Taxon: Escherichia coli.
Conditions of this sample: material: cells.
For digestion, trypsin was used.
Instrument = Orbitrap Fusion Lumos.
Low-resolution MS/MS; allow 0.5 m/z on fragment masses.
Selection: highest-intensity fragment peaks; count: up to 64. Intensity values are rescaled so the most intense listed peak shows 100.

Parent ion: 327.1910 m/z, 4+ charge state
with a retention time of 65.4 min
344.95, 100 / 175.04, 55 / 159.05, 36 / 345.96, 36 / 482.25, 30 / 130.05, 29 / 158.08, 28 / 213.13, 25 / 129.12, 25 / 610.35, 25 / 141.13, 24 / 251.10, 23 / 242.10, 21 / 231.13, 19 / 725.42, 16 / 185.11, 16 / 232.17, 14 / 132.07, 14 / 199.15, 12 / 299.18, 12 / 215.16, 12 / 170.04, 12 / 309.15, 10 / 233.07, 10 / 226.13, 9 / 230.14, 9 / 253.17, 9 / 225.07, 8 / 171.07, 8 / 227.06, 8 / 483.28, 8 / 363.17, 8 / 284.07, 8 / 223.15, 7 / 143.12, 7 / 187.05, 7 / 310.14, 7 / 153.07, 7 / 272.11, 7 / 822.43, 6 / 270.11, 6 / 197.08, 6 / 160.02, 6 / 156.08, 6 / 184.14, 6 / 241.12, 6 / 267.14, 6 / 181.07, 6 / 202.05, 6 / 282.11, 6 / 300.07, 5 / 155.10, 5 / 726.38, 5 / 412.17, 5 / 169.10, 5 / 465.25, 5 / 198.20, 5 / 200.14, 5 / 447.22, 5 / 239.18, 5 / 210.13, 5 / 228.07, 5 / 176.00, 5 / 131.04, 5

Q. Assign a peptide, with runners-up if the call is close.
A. IIWAPDKHLGR
Match confidence: high

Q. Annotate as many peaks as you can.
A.
y1: 175.04
y4: 482.25
y5: 610.35
y6: 725.42
y6 2+: 363.17
y7: 822.43
y8 2+: 447.22
y1-NH3: 158.08
y2-NH3: 215.16
y4-NH3: 465.25
a2: 199.15
immonium W: 159.05
y4 isotope: 483.28
y6 isotope: 726.38

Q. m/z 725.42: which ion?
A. The peak at m/z 725.42 belongs to y6, i.e. the last 6 residues (DKHLGR), charge 1+.

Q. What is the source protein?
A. Quinolinate synthase (nadA, Q8X963), residues 173 to 183.

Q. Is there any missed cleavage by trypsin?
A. The missed-cleavage count is 1, with no cut after K7.

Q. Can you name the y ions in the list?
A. y1, y4, y5, y6, y7 and y8.